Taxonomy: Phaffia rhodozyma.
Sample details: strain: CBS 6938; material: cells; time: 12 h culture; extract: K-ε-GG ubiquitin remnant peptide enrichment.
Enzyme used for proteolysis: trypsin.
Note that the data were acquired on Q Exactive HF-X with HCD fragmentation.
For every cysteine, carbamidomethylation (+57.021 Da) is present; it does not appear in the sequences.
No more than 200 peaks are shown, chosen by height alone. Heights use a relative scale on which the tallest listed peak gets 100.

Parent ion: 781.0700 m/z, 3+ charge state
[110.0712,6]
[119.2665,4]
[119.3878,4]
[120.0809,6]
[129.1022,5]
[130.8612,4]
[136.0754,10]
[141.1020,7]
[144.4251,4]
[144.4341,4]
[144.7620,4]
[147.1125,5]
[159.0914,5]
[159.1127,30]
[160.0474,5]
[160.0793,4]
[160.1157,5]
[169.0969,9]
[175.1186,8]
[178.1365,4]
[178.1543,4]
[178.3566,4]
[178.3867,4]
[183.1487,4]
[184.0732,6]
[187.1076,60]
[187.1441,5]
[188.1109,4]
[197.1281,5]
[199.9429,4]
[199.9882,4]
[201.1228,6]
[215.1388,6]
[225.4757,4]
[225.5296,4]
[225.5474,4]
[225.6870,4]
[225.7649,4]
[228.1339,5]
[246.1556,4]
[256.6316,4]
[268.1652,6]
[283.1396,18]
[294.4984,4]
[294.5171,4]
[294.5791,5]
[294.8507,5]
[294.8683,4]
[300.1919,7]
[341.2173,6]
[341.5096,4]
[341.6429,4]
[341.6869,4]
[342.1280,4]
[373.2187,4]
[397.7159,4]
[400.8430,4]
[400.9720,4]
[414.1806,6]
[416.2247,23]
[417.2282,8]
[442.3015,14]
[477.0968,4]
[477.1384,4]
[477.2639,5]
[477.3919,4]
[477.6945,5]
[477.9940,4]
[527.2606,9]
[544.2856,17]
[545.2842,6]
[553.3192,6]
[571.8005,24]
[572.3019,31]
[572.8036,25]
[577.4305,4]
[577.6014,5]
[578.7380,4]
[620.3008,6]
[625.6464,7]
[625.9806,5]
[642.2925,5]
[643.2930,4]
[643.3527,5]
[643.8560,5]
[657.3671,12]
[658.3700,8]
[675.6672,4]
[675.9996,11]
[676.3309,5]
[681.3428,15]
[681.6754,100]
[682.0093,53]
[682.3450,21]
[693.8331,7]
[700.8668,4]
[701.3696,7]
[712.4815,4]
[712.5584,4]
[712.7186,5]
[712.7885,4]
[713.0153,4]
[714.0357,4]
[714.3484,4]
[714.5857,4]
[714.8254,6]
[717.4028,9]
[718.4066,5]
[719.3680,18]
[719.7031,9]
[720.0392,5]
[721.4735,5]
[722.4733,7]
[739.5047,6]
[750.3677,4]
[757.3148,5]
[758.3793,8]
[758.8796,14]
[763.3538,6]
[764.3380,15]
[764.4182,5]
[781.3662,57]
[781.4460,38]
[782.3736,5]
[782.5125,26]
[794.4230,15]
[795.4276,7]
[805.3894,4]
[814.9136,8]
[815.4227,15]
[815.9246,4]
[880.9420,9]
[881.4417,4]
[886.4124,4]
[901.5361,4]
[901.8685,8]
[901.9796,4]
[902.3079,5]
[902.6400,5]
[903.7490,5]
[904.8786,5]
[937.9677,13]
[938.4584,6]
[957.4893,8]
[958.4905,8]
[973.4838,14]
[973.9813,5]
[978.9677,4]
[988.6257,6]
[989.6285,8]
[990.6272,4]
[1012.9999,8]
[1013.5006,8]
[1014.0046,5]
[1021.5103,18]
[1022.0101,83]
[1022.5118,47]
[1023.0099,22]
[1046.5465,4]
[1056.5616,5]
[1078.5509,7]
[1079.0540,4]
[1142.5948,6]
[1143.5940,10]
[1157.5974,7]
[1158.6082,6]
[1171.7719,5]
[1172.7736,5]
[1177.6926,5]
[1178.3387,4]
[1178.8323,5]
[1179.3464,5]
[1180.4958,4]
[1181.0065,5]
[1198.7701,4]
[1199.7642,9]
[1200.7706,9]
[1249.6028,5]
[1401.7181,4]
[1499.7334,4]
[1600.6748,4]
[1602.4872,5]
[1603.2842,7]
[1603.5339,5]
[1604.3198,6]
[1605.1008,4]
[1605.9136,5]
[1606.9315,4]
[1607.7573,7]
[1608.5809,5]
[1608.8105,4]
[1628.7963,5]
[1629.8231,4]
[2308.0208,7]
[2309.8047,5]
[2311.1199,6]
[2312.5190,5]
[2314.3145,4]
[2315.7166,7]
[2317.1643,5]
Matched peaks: 175.1186 y1 +R; 416.2247 y4 +PSG; 544.2856 y5 +Q; 657.3671 y6 +I; 794.4230 y7 +H; 397.7159 y7^2; 957.4893 y8 +Y; 1056.5616 y9 +V; 1157.5974 y10 +T; 643.3527 y11^2 +K; 700.8668 y12^2 +D; 758.3793 y13^2 +D; 814.9136 y14^2 +L; 1021.5103 y18^2; 681.3428 y18^3; 187.1076 b2 +SV; 300.1919 b3 +I; 527.2606 y5-NH3; 1012.9999 y18-NH3^2; 169.0969 b2-H2O; 159.1127 a2; 283.1396 internal-PAN; 414.1806 internal-PANM; 642.2925 internal-PANMLD; 110.0712 imm. H; 136.0754 imm. Y; 160.1157 a2 isotope; 188.1109 b2 isotope; 417.2282 y4 isotope; 545.2842 y5 isotope; 643.2930 internal-PANMLD isotope; 643.8560 y11^2 isotope; 658.3700 y6 isotope; 758.8796 y13^2 isotope; 795.4276 y7 isotope; 815.4227 y14^2 isotope; 815.9246 y14^2 2nd isotope; 958.4905 y8 isotope; 1013.5006 y18-NH3^2 isotope; 1014.0046 y18-NH3^2 2nd isotope; 1158.6082 y10 isotope
Rank 1: SVIPANMLDDKTVYHIQPSGR (0.99)
Modifications: none
Backbone bonds with an ion: 14 of 20
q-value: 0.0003
Species: Phaffia rhodozyma
Residues whose order the peaks leave open: S1-V2, P4-M7, P18-G20